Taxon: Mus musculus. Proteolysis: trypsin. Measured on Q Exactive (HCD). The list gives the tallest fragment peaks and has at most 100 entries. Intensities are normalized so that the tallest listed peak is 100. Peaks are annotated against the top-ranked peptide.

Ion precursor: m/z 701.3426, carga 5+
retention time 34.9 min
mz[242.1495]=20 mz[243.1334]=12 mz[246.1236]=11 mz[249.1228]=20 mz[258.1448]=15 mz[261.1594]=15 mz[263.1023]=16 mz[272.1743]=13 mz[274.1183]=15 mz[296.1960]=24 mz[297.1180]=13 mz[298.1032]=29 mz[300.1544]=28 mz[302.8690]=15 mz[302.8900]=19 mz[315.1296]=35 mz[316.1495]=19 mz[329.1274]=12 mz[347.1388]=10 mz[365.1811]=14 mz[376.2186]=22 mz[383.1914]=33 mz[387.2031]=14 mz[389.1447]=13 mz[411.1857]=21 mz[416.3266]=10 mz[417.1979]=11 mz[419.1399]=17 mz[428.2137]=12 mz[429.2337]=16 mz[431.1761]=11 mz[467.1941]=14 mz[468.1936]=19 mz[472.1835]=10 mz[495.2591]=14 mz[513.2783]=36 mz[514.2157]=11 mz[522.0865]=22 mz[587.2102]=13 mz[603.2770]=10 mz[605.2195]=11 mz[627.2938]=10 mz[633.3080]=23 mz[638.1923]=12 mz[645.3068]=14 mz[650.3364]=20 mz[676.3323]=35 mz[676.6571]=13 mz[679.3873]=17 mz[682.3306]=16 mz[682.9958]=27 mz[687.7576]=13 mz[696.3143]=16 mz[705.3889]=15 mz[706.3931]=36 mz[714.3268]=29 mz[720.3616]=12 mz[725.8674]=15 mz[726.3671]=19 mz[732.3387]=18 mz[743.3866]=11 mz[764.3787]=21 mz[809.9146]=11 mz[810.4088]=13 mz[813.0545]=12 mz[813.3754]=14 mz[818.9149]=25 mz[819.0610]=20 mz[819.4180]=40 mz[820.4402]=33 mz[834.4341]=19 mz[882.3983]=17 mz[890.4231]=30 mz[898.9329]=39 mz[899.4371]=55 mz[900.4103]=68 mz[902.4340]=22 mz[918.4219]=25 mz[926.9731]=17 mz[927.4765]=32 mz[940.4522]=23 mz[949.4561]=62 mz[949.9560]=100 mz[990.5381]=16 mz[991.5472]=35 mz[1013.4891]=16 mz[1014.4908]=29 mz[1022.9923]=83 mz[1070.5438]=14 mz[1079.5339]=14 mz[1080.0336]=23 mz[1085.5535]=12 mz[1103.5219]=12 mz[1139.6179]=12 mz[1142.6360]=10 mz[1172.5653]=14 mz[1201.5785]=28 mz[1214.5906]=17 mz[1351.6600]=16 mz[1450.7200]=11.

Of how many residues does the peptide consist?
Length: 30 residues.

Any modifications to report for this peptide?
Reportable modification: yes; carbamidomethylation on C16.

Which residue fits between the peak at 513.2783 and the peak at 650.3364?
Gap: 137.0581 | Match: histidine (H) | Residue mass: 137.0589

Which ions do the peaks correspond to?
- 376.2186: y3 +TQK
- 513.2783: y4 +H
- 650.3364: y5 +H
- 764.3787: y6 +N
- 1085.5535: y9 +ALH
- 1214.5906: y10 +E
- 1351.6600: y11 +H
- 676.3323: y11(2+)
- 1450.7200: y12 +V
- 725.8674: y12(2+)
- 818.9149: y14(2+) +SV
- 898.9329: y15(2+) +C(cam)
- 949.4561: y16(2+) +T
- 633.3080: y16(3+)
- 1022.9923: y17(2+) +F
- 682.3306: y17(3+)
- 1079.5339: y18(2+) +I
- 1172.5653: y20(2+) +GE
- 429.2337: b4
- 645.3068: b6 +TD
- 732.3387: b7 +S
- 918.4219: b8 +W
- 258.1448: y2-17
- 809.9146: y14-18(2+)
- 810.4088: y14-17(2+)
- 890.4231: y15-17(2+)
- 940.4522: y16-18(2+)
- 296.1960: b3-18
- 627.2938: b6-18
- 714.3268: b7-18
- 900.4103: b8-18
- 1013.4891: b9-18
- 297.1180: internal QGE-18
- 300.1544: internal GEI
- 315.1296: internal QGE
- 316.1495: internal TVD
- 329.1274: internal C(cam)SV-18
- 347.1388: internal C(cam)SV
- 387.2031: internal SWL
- 389.1447: internal DSW
- 417.1979: internal TVDT
- 419.1399: internal DTDS
- 428.2137: internal LQGE
- 431.1761: internal VDTD
- 726.3671: y12(2+) M+1
- 819.4180: y14(2+) M+1
- 899.4371: y15(2+) M+1
- 949.9560: y16(2+) M+1
- 1080.0336: y18(2+) M+1

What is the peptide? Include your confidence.
  LTVDTDSWLQGEIFTC(cam)SVVHEALHNHHTQK [0.99]

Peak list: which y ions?
y3, y4, y5, y6, y9, y10, y11, y12, y14, y15, y16, y17, y18 and y20.

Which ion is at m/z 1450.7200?
m/z 1450.7200 is due to y12, that is, the last 12 residues (VHEALHNHHTQK), charge 1+.

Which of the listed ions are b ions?
b4, b6, b7 and b8.